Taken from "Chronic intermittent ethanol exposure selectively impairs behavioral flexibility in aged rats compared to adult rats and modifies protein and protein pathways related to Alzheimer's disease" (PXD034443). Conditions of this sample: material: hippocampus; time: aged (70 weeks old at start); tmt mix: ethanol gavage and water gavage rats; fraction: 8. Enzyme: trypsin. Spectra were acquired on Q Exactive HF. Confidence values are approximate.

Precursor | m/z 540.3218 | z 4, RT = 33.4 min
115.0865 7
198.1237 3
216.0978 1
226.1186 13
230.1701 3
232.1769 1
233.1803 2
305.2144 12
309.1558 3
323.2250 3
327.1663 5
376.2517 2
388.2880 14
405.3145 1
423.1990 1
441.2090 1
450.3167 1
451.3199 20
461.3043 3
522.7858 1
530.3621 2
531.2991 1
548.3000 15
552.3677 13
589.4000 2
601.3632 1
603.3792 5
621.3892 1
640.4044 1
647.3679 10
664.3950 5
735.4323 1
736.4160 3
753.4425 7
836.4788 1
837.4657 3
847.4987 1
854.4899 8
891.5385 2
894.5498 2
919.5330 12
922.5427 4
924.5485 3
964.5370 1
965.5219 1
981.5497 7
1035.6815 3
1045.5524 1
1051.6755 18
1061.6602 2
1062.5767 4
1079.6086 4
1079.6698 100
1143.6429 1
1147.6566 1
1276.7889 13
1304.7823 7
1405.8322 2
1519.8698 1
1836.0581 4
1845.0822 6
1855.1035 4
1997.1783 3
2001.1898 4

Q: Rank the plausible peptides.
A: (tmtpro)-ADGVK(tmtpro)PQTNSTK(tmtpro) (99%)

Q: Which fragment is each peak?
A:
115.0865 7 unassigned
198.1237 3 internal-PQ-28
216.0978 1 internal-TN
226.1186 13 internal-PQ
230.1701 3 unassigned
232.1769 1 unassigned
233.1803 2 unassigned
305.2144 12 whole tag
309.1558 3 internal-PQT-18
323.2250 3 unassigned
327.1663 5 internal-PQT
376.2517 2 b1
388.2880 14 unassigned
405.3145 1 unassigned
423.1990 1 unassigned
441.2090 1 internal-PQTN
450.3167 1 unassigned
451.3199 20 y1
461.3043 3 unassigned
522.7858 1 unassigned
530.3621 2 internal-K(tmtpro)P
531.2991 1 y7-18^2+
548.3000 15 b3
552.3677 13 y2
589.4000 2 internal-GVK(tmtpro)
601.3632 1 unassigned
603.3792 5 unassigned
621.3892 1 y3-18
640.4044 1 unassigned
647.3679 10 b4
664.3950 5 unassigned
735.4323 1 y4-18
736.4160 3 y4-17
753.4425 7 y4
836.4788 1 y5-18
837.4657 3 y5-17
847.4987 1 unassigned
854.4899 8 y5
891.5385 2 unassigned
894.5498 2 unassigned
919.5330 12 unassigned
922.5427 4 unassigned
924.5485 3 unassigned
964.5370 1 y6-18
965.5219 1 y6-17
981.5497 7 unassigned
1035.6815 3 unassigned
1045.5524 1 unassigned
1051.6755 18 a5
1061.6602 2 b5-18
1062.5767 4 y7-17
1079.6086 4 y7
1079.6698 100 b5
1143.6429 1 unassigned
1147.6566 1 unassigned
1276.7889 13 a7
1304.7823 7 b7
1405.8322 2 b8
1519.8698 1 b9
1836.0581 4 unassigned
1845.0822 6 unassigned
1855.1035 4 unassigned
1997.1783 3 unassigned
2001.1898 4 unassigned